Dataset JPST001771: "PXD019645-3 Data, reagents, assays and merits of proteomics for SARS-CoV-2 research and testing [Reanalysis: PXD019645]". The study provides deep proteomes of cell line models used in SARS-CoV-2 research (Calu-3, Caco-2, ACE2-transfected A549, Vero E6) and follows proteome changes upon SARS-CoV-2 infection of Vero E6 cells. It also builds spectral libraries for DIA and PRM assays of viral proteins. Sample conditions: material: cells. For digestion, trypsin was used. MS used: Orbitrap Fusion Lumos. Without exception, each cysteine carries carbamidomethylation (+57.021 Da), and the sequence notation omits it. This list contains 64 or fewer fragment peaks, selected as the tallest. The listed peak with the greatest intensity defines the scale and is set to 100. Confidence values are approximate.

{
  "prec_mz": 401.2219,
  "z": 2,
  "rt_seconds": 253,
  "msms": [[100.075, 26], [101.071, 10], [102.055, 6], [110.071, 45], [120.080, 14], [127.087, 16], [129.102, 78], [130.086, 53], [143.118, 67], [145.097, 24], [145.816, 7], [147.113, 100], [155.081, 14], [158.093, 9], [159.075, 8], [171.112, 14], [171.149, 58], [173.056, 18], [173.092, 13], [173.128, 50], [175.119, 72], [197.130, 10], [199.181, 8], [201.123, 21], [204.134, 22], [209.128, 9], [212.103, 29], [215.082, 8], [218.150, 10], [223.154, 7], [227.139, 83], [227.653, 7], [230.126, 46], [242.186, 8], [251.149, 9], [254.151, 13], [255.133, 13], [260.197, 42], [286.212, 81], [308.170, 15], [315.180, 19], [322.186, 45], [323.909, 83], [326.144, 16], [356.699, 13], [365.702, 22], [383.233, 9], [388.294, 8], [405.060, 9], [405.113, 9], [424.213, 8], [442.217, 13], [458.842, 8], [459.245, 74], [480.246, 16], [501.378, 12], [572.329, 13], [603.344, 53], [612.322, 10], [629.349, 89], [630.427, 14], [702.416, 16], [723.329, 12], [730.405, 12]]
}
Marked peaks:
175.119 → y(1) +R
322.186 → y(2) +F
459.245 → y(3) +H
572.329 → y(4) +L
629.349 → y(5) +G
315.180 → y(5)^2
730.405 → y(6) +T
365.702 → y(6)^2
173.092 → b(2) +AT
158.093 → y(1)-17
442.217 → y(3)-17
612.322 → y(5)-17
356.699 → y(6)-18^2
155.081 → b(2)-18
212.103 → b(3)-18
145.097 → a(2)
308.170 → internal GLH
110.071 → imm(H)
120.080 → imm(F)
Ranked matches:
1) ATGLHFR (confidence 99%)
PTMs: none; Formula: C36H56N12O9; Calculated monoisotopic mass: 800.4293 Da; Matched intensity: 32%; Bond coverage: 6 of 6